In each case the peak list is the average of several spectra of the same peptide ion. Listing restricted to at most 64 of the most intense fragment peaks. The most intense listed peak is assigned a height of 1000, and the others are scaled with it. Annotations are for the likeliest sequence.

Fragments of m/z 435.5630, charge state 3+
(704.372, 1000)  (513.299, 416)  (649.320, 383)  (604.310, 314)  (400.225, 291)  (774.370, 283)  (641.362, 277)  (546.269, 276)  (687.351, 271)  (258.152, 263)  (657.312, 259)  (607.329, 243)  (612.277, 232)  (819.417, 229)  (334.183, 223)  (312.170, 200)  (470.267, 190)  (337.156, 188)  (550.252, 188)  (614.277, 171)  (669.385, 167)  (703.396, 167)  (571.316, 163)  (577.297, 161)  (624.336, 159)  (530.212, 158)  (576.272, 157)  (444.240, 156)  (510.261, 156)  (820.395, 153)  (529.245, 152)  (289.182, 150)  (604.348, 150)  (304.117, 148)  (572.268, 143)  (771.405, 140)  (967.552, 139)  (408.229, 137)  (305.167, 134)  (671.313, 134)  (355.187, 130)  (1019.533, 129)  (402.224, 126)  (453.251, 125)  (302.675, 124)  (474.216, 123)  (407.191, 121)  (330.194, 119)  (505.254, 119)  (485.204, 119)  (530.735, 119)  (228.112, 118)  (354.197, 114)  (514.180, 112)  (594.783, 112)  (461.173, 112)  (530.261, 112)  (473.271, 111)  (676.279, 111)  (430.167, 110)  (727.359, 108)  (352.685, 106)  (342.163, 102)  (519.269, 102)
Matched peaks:
470.267: y4
607.329: y5 +H
704.372: y6 +P
352.685: y6²⁺
819.417: y7 +D
1019.533: y9 +SI
510.261: y9²⁺
453.251: y4-NH3
687.351: y6-NH3
594.783: y10-NH3²⁺
355.187: b3-H2O
258.152: a2
334.183: int. PHV
Assignment: VWSIDPHVHSK (confidence 99%)
Modified residues: none | Molecular formula: C60H89N17O16 | Calculated mass: 1303.6673 Da | Matched intensity: 27% | Bond coverage: 5 of 10

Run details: The origin of the sample is Zea mays. Fragmentation | CID.